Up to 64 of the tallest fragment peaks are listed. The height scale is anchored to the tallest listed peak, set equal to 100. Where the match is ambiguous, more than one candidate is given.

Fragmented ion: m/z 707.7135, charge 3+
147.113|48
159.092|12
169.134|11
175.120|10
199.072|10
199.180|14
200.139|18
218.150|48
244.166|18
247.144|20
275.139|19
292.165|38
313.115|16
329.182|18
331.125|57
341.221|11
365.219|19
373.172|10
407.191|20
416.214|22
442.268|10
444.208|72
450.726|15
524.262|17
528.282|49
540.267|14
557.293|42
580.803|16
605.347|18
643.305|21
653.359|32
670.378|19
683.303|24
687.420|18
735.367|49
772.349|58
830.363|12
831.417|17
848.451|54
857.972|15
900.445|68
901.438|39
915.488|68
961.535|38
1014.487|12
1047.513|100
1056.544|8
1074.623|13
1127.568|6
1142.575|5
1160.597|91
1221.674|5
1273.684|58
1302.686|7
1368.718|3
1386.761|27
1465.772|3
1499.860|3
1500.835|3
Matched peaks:
mz,ion
147.113,y1+
218.150,y2+
365.219,y3+
528.282,y4+
643.305,y5+
772.349,y6+
900.445,y7+
450.726,y7++
1047.513,y8+
524.262,y8++
1160.597,y9+
580.803,y9++
1273.684,y10+
1386.761,y11+
1499.860,y12+
857.972,y14++
915.488,y15++
653.359,y16+++
292.165,b2+
407.191,b3+
735.367,b6+
848.451,b7+
961.535,b8+
1074.623,b9+
200.139,y2-H2O+
275.139,b2-NH3+
831.417,b7-NH3+
416.214,b7-NH3++
313.115,int(DTN-H2O)
329.182,int(TNL)
331.125,int(DTN)
341.221,int(NLL)
373.172,int(KED)
442.268,int(TNLL)
444.208,int(DTNL)
Best match: YKDTNLLILFKEDYFAK (firm)
Chemical formula: C102H153N21O28 | Monoisotopic mass: 2120.1194 Da | Bond coverage: 15 of 16 | Species: Mus musculus | Observed mass: 2120.119 Da | Residues whose order the peaks leave open: T4-N5

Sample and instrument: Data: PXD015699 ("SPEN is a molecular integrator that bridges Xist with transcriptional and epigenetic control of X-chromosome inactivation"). The origin of the sample is Mus musculus. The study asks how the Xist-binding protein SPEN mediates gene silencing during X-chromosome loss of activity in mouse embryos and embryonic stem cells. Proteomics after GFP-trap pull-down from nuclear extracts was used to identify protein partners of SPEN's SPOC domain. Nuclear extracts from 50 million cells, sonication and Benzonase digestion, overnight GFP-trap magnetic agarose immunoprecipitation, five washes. Sample details: material: nuclear extract; extract: GFP-trap immunoprecipitate. Cleaved with trypsin. The mass spectrometer used was Q Exactive HF-X, with HCD as the fragmentation method.